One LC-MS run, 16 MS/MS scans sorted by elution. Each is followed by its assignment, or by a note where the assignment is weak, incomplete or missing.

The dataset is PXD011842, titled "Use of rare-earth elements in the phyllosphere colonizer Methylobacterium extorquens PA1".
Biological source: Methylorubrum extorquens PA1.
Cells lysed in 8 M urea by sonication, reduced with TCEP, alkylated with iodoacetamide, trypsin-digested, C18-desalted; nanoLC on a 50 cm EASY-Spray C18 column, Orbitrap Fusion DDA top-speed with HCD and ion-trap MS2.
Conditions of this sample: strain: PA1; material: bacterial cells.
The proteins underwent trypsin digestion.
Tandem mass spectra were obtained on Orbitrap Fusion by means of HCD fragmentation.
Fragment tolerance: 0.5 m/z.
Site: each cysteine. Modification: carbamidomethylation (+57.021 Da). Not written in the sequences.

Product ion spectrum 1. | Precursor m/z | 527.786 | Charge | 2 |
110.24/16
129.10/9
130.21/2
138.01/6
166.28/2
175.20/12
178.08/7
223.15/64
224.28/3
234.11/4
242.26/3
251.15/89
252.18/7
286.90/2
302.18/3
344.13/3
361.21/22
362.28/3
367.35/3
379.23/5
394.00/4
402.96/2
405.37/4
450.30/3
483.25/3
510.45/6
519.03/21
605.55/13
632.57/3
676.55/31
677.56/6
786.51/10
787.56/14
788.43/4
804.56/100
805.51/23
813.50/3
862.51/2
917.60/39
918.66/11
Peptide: HLQASLTER
Probability: 99%
Assigned peaks: y1 (175.20), a2 (223.15), b2 (251.15), b3-H2O (361.21), b3 (379.23), y7²⁺ (402.96), y3 (405.37), b4 (450.30), parent-H2O²⁺ (519.03), y5 (605.55), b6-H2O (632.57), y6 (676.55), y6+i (677.56), y7-H2O (786.51), y7-NH3 (787.56), y7-NH3+i (788.43), y7 (804.56), y7+i (805.51), b8-H2O (862.51), y8 (917.60), y8+i (918.66)

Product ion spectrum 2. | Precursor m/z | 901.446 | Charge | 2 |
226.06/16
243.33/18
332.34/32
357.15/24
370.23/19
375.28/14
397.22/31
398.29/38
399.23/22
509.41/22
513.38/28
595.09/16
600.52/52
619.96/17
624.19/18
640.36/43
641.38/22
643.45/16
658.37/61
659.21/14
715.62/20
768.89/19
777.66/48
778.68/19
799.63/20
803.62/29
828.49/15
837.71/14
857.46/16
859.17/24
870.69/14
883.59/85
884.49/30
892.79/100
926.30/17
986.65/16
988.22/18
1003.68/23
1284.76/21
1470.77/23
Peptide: IARGDNGDAWVEADGKK
Probability: 90%
Assigned peaks: y3 (332.34), a4 (370.23), b4 (398.29), b5 (513.38), b8 (799.63), b16²⁺ (828.49), b9 (870.69), parent-H2O²⁺ (892.79), y9-NH3 (986.65), y9 (1003.68), b12 (1284.76), b14 (1470.77)

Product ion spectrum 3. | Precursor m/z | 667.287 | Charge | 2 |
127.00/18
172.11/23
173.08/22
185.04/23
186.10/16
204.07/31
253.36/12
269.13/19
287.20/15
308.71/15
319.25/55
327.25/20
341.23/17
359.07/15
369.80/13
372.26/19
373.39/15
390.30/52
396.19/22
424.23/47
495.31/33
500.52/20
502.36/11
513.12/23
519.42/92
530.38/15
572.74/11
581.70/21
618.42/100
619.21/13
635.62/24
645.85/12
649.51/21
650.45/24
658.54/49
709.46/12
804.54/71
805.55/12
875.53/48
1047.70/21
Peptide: GDNGDAWVEADGK
Probability: 99%
Assigned peaks: y2 (204.07), b3-H2O (269.13), b3 (287.20), y3 (319.25), b4-NH3 (327.25), y4-H2O (372.26), y4 (390.30), y5-NH3 or a6 (502.36), b6-NH3 (513.12), y5 (519.42), b6 (530.38), y11²⁺ (581.70), y6 (618.42), parent-H2O²⁺ (658.54), y7 (804.54), y7+i (805.55), y8 (875.53), y10 (1047.70)

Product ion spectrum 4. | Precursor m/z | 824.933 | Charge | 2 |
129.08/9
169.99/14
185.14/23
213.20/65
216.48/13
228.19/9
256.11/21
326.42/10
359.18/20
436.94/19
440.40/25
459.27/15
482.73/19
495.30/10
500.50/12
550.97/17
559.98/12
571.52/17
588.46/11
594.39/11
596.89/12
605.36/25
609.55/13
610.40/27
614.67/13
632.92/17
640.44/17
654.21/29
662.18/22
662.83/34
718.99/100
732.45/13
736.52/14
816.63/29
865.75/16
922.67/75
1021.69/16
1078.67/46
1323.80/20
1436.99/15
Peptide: IVINMGVGESTADSKK
Probability: 99%
Assigned peaks: b2 (213.20), b3 (326.42), b4 (440.40), b5 (571.52), y12²⁺ (605.36), b6-H2O (610.40), y14²⁺ (718.99), y7 (736.52), y8 (865.75), y9 (922.67), y10 (1021.69), y11 (1078.67), y13 (1323.80), y14 (1436.99)

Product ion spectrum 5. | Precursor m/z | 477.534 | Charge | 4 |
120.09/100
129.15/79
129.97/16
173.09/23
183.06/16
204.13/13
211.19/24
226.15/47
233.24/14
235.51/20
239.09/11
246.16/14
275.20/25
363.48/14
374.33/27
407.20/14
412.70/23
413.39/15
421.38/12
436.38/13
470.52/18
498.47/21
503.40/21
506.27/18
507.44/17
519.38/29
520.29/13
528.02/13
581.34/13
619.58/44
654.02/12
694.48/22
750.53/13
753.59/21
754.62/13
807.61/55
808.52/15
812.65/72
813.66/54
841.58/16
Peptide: MRPITATVPKPLVEVAGK
Probability: 99%
Assigned peaks: y1-H2O (129.15), y2 (204.13), y3 (275.20), y4 (374.33), b4 (498.47), y5 (503.40), y10²⁺ (519.38), b5-H2O (581.34), y12²⁺ (619.58), y8 (812.65)

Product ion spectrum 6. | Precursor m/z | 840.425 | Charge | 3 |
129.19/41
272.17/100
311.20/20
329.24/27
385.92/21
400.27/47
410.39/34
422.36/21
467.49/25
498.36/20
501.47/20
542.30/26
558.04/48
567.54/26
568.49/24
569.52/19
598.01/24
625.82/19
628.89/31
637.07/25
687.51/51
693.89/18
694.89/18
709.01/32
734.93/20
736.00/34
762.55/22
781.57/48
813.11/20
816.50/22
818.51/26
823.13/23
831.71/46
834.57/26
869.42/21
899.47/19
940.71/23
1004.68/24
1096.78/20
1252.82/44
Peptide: GKVIGIDLGTTNSCVAVM(ox)EGTQPR
Probability: 90%
Assigned peaks: y2 (272.17), y3 (400.27), y8²⁺ (467.49), y4 (501.47), b13²⁺ (628.89), y6 (687.51), b14²⁺ (709.01), y7-H2O (816.50), y9 (1004.68)

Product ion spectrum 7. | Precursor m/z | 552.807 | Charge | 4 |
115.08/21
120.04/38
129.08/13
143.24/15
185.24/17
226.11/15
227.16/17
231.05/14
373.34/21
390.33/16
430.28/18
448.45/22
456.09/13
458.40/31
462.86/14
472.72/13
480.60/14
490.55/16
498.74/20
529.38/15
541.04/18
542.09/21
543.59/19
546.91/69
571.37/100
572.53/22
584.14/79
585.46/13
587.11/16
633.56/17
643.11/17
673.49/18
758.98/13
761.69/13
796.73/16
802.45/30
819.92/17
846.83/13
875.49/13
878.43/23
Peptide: RSTILPQFVGITFGVHNGHK
Probability: 90%
Assigned peaks: Imm-F (120.04), a1 or y1-H2O (129.08), b2-H2O (226.11), b2-NH3 (227.16), a4 (430.28), y8²⁺ (448.45), b4 (458.40), y9²⁺ (498.74), y15³⁺ (546.91), b5 (571.37), b5+i (572.53), y11²⁺ (584.14), b16³⁺ (585.46), y12²⁺ (633.56), y15²⁺ (819.92), y8-NH3 (878.43)

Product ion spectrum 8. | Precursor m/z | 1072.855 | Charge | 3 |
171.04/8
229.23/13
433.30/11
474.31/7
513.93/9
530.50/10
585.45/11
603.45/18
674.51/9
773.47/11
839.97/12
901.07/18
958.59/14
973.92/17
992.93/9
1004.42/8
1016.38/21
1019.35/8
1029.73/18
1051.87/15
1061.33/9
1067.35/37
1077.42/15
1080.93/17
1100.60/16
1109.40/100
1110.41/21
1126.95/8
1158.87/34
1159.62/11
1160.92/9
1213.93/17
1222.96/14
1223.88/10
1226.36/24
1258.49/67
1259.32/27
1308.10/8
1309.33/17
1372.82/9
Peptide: VASSEEVAQVGTISANGDKEIGEMIAHAM(ox)QK
Probability: 45%
Other possibilities: VASSEEVAQVGTISANGDKEIGEM(ox)IAHAMQK 45%
Same sequence; the site is what is uncertain.
Assigned peaks for the leading candidate: b2 (171.04), b5 (474.31), b6-H2O (585.45), b6 (603.45), a7 (674.51), b8 (773.47), y27³⁺ (958.59), y18²⁺ (973.92), y29³⁺ (1016.38), parent-H2O³⁺ (1067.35), y20²⁺ (1080.93), y21²⁺ (1109.40), y22²⁺ (1158.87), y23-H2O²⁺ (1213.93), y23²⁺ (1222.96), y24²⁺ (1258.49), y25²⁺ (1308.10)

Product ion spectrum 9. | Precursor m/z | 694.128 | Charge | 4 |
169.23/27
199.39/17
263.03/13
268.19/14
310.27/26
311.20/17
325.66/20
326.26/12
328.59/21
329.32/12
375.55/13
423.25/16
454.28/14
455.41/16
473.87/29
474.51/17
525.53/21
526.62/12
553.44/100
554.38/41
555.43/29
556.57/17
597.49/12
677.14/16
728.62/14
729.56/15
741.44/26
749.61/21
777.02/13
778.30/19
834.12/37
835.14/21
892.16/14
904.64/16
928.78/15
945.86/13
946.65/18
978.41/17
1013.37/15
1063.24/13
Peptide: RAEPVPVAATDPLYILYTSGTTGRPK
Probability: 90%
Assigned peaks: a3 (329.32), b7²⁺ (375.55), b4 (454.28), b5 (553.44), b5+i (554.38), b7 (749.61), y15²⁺ (834.12), y9 (904.64), y19²⁺ (1013.37)

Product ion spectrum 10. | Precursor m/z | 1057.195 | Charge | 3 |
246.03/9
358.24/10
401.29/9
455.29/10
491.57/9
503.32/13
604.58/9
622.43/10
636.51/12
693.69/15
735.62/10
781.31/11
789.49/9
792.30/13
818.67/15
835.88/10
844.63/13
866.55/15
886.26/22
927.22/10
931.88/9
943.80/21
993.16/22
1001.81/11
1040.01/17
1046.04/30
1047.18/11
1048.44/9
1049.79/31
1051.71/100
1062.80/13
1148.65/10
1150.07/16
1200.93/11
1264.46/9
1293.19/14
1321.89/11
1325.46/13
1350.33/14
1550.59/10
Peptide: QGDGNGGGGATTVLVDTSPDLREQLIDAGVTR
Probability: 90%
Assigned peaks: b4 or y3-NH3 (358.24), b5-NH3 (455.29), y5 (503.32), y8 (844.63), y16²⁺ (886.26), y17²⁺ (943.80), y18²⁺ (993.16), y19²⁺ (1049.79), y21²⁺ (1150.07), y24²⁺ (1264.46)

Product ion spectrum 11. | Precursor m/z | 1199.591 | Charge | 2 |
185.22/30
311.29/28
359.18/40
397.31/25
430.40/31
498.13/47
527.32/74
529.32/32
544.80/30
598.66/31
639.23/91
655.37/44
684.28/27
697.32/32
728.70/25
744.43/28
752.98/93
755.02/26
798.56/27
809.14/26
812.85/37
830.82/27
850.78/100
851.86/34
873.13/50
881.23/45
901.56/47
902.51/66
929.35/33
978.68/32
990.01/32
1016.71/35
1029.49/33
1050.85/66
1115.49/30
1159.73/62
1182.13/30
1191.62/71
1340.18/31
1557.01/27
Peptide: ASGVDVISLSVGEPDFDTPDHIK
Probability: 60%
Assigned peaks: y3 (397.31), b5 (430.40), b6 (529.32), a10 (901.56), b10 (929.35), y14 (1557.01)

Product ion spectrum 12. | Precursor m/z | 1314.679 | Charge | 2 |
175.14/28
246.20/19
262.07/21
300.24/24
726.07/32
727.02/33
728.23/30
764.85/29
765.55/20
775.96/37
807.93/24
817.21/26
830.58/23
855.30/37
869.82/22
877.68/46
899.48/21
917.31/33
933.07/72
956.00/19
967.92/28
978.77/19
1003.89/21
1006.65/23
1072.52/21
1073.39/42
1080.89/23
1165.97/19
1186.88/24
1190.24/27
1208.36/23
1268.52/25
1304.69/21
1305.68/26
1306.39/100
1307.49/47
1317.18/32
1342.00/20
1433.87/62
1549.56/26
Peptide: TLKGGANVLLLDEPTNDLDMETLR
Probability: 90%
Assigned peaks: y1 (175.14), y6 (764.85), y7 (877.68), b18²⁺ (933.07), b10 (967.92), b11 (1080.89), y11 (1304.69), parent-H2O²⁺ (1305.68), y12 (1433.87)

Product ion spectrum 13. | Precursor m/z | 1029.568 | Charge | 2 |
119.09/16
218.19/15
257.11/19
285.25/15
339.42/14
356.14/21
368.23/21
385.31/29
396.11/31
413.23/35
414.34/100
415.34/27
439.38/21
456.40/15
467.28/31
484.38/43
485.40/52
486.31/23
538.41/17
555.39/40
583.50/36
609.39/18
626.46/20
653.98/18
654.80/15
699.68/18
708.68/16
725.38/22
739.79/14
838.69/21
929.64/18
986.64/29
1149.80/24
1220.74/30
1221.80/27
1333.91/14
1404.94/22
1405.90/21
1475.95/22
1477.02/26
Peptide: VGGAQAVAALAYGTETIAPVAK
Probability: 99%
Assigned peaks: y2 (218.19), a4 (257.11), b4 (285.25), a5 (385.31), b5-NH3 or y4-H2O (396.11), b5 (413.23), y4 (414.34), y4+i (415.34), a6 (456.40), b6-NH3 or y5-H2O (467.28), b6 (484.38), y5 (485.40), y5+i (486.31), a7 (555.39), b7 (583.50), a8 (626.46), y7 (699.68), b9 (725.38), b10 (838.69), y9 (929.64), y10 (986.64), y11 (1149.80), y12 (1220.74), y12+i (1221.80), y13 (1333.91), y14 (1404.94), y14+i (1405.90), y15 (1475.95)

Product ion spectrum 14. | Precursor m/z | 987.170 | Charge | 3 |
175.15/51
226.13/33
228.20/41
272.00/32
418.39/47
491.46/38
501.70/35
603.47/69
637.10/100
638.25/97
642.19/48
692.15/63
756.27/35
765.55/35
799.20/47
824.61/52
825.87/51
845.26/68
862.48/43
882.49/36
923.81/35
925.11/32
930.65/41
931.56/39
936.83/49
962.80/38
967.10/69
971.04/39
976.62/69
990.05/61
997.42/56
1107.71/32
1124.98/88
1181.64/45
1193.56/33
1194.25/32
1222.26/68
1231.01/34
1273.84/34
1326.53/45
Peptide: IGPFCHIGPDVVLGDGCELVSHVVVAGR
Probability: 90%
Assigned peaks: y1 (175.15), y13²⁺ (692.15), y8 (824.61), b8 (882.49), y9 (923.81), y26³⁺ (930.65), b18²⁺ (962.80), y22²⁺ (1124.98), y23²⁺ or b11 (1193.56)

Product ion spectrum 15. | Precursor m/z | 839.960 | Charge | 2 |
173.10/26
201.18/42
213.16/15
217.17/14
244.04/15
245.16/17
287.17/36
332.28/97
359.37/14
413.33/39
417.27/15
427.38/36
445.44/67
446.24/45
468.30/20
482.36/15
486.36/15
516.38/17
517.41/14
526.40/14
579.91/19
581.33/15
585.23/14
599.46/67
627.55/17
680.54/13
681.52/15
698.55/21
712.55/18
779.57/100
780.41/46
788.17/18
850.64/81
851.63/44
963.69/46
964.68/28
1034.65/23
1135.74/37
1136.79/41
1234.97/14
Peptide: SLMLVTALAPSIGYDK
Probability: 99%
Assigned peaks: b2 (201.18), y2-NH3 (245.16), b3 (332.28), b4-H2O (427.38), b4 (445.44), y4 (482.36), a5 (516.38), b5-H2O (526.40), b6-H2O (627.55), b7-H2O (698.55), y7 (779.57), y7+i (780.41), y8 (850.64), y8+i (851.63), y9 (963.69), y9+i (964.68), y10 (1034.65), y11 (1135.74), y12 (1234.97)

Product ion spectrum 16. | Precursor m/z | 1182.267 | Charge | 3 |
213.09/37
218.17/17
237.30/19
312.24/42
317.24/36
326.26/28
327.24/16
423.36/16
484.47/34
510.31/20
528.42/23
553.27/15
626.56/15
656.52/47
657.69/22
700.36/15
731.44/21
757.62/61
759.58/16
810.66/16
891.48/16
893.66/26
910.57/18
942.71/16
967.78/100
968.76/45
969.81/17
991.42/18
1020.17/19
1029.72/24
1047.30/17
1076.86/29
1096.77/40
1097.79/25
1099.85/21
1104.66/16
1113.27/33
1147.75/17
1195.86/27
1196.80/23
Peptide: IVLVNSNPATIMTDPDM(ox)ADATYVEPITPEIVAK
Probability: 55%
Other possibilities: IVLVNSNPATIM(ox)TDPDMADATYVEPITPEIVAK 35%
Same sequence; the site is what is uncertain.
Assigned peaks for the leading candidate: b2 (213.09), y2 (218.17), y3 (317.24), b3 (326.26), y9²⁺ (484.47), b6 (626.56), y6 (656.52), y6+i (657.69), y7 (757.62), y9 (967.78), y9+i (968.76), y19-H2O²⁺ (1029.72), y10 (1096.77), y10+i (1097.79), b11-H2O (1104.66), y11 (1195.86), y11+i (1196.80)